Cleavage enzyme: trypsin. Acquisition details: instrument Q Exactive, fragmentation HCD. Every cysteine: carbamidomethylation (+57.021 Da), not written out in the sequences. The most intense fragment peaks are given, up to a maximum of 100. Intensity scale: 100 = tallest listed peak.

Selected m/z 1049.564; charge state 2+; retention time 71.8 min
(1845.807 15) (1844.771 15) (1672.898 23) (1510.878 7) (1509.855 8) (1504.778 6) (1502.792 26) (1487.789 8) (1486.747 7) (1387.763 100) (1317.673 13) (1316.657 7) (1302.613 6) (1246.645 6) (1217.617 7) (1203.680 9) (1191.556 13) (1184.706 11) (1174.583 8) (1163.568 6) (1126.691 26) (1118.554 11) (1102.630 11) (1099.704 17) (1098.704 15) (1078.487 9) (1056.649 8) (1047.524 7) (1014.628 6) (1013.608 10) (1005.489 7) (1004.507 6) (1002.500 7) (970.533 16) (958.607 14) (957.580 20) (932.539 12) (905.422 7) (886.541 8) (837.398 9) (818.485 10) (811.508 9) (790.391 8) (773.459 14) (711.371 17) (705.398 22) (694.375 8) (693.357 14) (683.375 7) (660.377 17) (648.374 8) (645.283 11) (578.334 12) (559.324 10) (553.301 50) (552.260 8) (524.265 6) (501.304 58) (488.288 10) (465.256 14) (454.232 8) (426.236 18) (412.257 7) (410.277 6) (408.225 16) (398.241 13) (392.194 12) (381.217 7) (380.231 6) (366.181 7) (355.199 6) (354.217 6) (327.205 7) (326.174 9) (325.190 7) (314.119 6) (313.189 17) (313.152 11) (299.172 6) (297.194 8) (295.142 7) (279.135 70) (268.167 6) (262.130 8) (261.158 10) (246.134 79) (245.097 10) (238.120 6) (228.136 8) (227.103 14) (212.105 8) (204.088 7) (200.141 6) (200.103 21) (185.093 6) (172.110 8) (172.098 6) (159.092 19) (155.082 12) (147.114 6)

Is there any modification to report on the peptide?
None to report.

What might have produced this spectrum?
#1 TGPGLGLDPSTGLNLGFPSGLK: confident

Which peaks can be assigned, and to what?
y14 at 1387.763 | y5 at 501.304 | PGLGLD internal at 553.301 | y15 at 1502.792 | y17 at 1672.898 | y7 at 705.398 | b5 at 426.236 | b8 at 711.371 | y20++ at 970.533 | b5-H2O at 408.225 | b8-H2O at 693.357 | a5 at 398.241 | b7-H2O at 578.334 | y11 at 1102.630 | b4 at 313.152 | y8 at 818.485 | LDP internal at 326.174 | y12 at 1203.680 | y6 at 648.374 | GPG internal at 212.105 | a3 at 228.136 | b4-H2O at 295.142 | GPGL internal at 325.190 | a8 at 683.375 | PGL internal at 268.167 | PSGL internal at 355.199 | y1 at 147.114 | b3-H2O at 238.120

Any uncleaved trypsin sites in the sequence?
No missed sites.

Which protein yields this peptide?
Probable pectinesterase/pectinesterase inhibitor 51 (PME51, Q9LXD9, Arabidopsis thaliana), residues 217 to 238 (other genes whose proteins hold it: 1).

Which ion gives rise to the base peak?
mz=1387.763; ion=y14; description=the last 14 residues (PSTGLNLGFPSGLK), charge 1+

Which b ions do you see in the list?
b4, b5 and b8.